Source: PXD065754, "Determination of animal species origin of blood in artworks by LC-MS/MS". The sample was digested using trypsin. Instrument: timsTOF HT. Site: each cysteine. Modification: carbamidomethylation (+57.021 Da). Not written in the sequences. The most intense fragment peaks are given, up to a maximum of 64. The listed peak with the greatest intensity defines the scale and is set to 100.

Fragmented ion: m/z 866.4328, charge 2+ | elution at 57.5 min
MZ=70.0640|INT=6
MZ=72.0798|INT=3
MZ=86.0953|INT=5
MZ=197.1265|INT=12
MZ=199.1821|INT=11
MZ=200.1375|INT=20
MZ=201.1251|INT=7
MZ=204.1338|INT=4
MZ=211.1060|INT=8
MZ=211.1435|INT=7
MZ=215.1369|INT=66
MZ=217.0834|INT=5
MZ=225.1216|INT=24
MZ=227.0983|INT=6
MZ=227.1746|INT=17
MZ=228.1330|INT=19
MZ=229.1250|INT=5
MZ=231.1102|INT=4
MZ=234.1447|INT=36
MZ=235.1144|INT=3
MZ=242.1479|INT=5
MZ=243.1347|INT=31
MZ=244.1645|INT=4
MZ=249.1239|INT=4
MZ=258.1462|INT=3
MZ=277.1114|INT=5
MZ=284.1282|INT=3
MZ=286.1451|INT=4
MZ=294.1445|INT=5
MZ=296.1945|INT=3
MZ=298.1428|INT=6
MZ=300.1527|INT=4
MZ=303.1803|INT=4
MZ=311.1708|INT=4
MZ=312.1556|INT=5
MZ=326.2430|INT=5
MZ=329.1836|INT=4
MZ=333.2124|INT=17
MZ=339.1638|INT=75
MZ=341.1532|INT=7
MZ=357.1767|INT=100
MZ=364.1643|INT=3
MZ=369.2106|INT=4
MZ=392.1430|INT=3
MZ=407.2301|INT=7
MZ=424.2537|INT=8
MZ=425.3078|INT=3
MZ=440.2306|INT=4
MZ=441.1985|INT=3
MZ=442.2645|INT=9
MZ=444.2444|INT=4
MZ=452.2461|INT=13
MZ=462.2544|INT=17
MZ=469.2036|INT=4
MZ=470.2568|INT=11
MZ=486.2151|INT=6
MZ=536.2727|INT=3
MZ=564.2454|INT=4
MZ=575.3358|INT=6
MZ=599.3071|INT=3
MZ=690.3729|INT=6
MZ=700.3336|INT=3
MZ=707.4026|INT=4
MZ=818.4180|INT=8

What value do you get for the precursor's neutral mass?
Subtract 1.00728 from the m/z and multiply the result by 2: 1730.851 Da.

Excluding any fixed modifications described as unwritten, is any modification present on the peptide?
None.

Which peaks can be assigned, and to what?
imm. V at 72.08; imm. L/I at 86.10; internal LN-CO at 200.14; a2 at 215.14; internal TD at 217.08; b2-H2O at 225.12; internal LN at 228.13; y2 at 234.14; b2 at 243.13; a3 at 329.18; y3 at 333.21; b3-H2O at 339.16; b3 at 357.18; a4 at 442.26; y4-H2O at 444.24; b4-H2O at 452.25; y4 at 462.25; b4 at 470.26; internal QDIE at 486.22; y5 at 575.34; b5 at 599.31; y6 at 690.37; y7 at 818.42

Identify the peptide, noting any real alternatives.
#1 ELNLETDVQDIEVSK 99%

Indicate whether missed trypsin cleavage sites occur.
None present.

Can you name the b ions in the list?
b2, b3, b4 and b5.

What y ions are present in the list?
y2, y3, y4, y5, y6 and y7.